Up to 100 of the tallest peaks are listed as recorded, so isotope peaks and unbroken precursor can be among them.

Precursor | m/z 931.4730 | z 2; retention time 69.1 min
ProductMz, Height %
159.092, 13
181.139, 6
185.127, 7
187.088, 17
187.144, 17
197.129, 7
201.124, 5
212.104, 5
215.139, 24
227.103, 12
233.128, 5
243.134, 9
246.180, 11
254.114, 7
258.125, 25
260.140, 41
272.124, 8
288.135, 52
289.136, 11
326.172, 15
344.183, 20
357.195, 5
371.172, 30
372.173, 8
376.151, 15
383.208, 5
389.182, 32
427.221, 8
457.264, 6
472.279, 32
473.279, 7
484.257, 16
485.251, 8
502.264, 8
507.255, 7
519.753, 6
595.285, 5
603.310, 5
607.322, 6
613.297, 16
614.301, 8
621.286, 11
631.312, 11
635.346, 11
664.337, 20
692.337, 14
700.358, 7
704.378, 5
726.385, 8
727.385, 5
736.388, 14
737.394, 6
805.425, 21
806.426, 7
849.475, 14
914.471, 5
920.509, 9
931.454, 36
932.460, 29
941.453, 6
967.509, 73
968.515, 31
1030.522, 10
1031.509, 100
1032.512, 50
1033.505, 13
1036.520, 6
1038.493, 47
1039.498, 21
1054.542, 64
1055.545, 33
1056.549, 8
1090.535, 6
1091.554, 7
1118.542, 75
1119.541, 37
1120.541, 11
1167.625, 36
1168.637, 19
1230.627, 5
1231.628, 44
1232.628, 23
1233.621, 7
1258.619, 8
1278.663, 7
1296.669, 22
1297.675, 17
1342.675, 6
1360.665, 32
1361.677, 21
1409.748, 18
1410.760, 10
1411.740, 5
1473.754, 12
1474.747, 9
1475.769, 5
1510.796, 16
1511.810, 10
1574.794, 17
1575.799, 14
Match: TWTLELSPELASM(ox)TTR(+10), confident, 99%
Calculated monoisotopic mass: 1860.9167 Da | Intensity explained: 73% | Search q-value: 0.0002 | Protein match: Nuclear pore complex protein Nup205 (NUP205, Q92621) | Taxon: Homo sapiens | Measured neutral mass: 1860.931 Da | Order not fixed by the main ion series: T1-W2, P8-E9, S12-T15
Peak annotations: y1 at 185.127 | y5 at 621.286 | y6 at 692.337 | y7 at 805.425 | y9 at 1031.509 | y10 at 1118.542 | y11 at 1231.628 | y12 at 1360.665 | y13 at 1473.754 | y14 at 1574.794 | b2 at 288.135 | b3 at 389.182 | b4 at 502.264 | b5 at 631.312 | y9-CH4SO at 967.509 | y9-H2O 2+ at 507.255 | y10-CH4SO at 1054.542 | y11-CH4SO at 1167.625 | y11-H2O 2+ at 607.322 | y12-CH4SO at 1296.669 | y12-H2O at 1342.675 | y13-CH4SO at 1409.748 | y14-CH4SO at 1510.796 | b3-H2O at 371.172 | b4-H2O at 484.257 | b5-H2O at 613.297 | b6-H2O at 726.385 | a2 at 260.140 | a5 at 603.310 | int(TL-CO) at 187.144 | int(TL-H2O) at 197.129 | int(LS) at 201.124 | int(TL) at 215.139 | int(PE) at 227.103 | int(LE) at 243.134 | int(TLE-H2O) at 326.172 | int(TLE) at 344.183 | int(ELSP) at 427.221 | int(TLEL) at 457.264 | imm W at 159.092 | b2 isotope at 289.136 | b3-H2O isotope at 372.173 | b5-H2O isotope at 614.301 | b6-H2O isotope at 727.385 | y7 isotope at 806.426 | y9-CH4SO isotope at 968.515 | y9 isotope at 1032.512 | y10-CH4SO isotope at 1055.545 | y10-CH4SO 2nd isotope at 1056.549 | y10 isotope at 1119.541 | y10 2nd isotope at 1120.541 | y11-CH4SO isotope at 1168.637 | y11 isotope at 1232.628 | y11 2nd isotope at 1233.621 | y12-CH4SO isotope at 1297.675 | y12 isotope at 1361.677 | y13-CH4SO isotope at 1410.760 | y13 isotope at 1474.747 | y14-CH4SO isotope at 1511.810 | y14 isotope at 1575.799

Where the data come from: Sample source (organism): Homo sapiens. The sample: strain: HAP1; material: cells; dose: 5 µM; time: 4 hours; extract: diGly (ubiquitin remnant) peptide enrichment. Protein digestion was performed with trypsin. Note that the data were acquired on Q Exactive Plus with HCD fragmentation.